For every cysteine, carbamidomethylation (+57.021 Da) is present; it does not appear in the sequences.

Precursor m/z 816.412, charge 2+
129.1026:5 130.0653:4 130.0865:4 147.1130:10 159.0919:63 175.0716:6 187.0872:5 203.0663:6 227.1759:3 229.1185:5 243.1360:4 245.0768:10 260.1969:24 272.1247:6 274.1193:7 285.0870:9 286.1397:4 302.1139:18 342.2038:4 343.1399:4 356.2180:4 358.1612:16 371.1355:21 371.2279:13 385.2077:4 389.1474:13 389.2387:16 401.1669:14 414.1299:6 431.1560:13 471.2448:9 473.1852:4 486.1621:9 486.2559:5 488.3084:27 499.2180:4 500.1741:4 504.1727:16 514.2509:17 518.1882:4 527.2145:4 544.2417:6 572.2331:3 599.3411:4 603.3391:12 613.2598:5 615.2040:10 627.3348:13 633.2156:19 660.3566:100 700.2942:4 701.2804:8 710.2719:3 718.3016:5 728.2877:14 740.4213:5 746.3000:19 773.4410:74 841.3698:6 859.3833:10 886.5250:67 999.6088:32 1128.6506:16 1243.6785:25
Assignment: DSWDELLIGDVELK 99%
Modifications: none
Calculated mass: 1630.8090 Da
Matched intensity: 87%
Bond coverage: 12 of 13
Observed mass: 1630.809 Da
Order not shown by the fragments: D1-S2
Labelled peaks:
  660.3566 y6
  773.4410 y7
  886.5250 y8
  159.0919 Imm-W
  999.6088 y9
  488.3084 y4
  1243.6785 y11
  260.1969 y2
  371.1355 b3-18
  633.2156 b5
  746.3000 b6
  302.1139 internal WD
  504.1727 b4
  358.1612 internal DEL
  1128.6506 y10
  389.2387 y3
  401.1669 internal GDVE
  728.2877 b6-18
  371.2279 y3-18
  431.1560 internal WDE
  389.1474 b3
  603.3391 y5
  615.2040 b5-18
  245.0768 internal DE
  147.1130 y1
  859.3833 b7
  471.2448 internal DELL
  486.1621 b4-18
  274.1193 internal SW
  203.0663 b2
  175.0716 a2
  544.2417 internal WDEL
  841.3698 b7-18
  272.1247 internal GDV
  718.3016 a6
  129.1026 y1-18
  229.1185 internal VE
  518.1882 internal SWDE
  342.2038 internal VEL
  243.1360 internal EL
  130.0865 y1-17
  286.1397 internal IGD
  385.2077 internal IGDV
  356.2180 internal ELL
  227.1759 internal LL

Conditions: Conditions of this sample: run type: standard. Fragmentation mode: HCD. Sample: chemically synthesised peptides.